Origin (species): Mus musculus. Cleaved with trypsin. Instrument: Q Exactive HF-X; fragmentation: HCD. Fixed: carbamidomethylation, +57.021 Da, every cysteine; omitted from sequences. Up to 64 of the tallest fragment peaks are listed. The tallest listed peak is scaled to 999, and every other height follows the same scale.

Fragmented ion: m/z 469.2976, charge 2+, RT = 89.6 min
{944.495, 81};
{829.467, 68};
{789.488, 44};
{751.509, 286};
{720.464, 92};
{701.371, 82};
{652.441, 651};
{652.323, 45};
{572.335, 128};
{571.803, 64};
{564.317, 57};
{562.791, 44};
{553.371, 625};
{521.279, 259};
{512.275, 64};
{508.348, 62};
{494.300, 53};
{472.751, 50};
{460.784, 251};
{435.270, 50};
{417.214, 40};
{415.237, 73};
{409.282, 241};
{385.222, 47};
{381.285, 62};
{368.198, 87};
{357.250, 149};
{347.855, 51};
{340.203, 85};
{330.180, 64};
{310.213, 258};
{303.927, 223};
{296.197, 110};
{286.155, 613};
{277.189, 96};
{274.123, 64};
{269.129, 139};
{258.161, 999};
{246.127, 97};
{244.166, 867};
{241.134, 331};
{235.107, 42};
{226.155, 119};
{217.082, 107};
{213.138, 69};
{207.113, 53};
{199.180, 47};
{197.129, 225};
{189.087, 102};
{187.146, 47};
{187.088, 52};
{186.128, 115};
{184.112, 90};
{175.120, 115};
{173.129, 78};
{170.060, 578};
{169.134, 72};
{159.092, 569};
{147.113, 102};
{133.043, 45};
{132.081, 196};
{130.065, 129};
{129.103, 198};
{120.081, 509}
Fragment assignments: 147.113 [y1]; 244.166 [y2]; 357.250 [y3]; 553.371 [y5]; 277.189 [y5(2+)]; 652.441 [y6]; 751.509 [y7]; 286.155 [b2]; 385.222 [b3]; 129.103 [y1-H2O]; 226.155 [y2-H2O]; 258.161 [a2]; 460.784 [p-NH3(2+)]; 169.134 [internal-VP-CO]; 197.129 [internal-VP]; 296.197 [internal-VVP]; 310.213 [internal-PVL]; 409.282 [internal-VPVL]; 159.092 [Imm-W]
Best hit: WVVPVLPK
Confidence in the match: confident, 99%
Mods: none | Theoretical neutral mass: 936.5797 Da | Mass error: +1.0 ppm | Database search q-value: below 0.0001 | Measured neutral mass: 936.581 Da | Residues the ladder does not order: P4-V5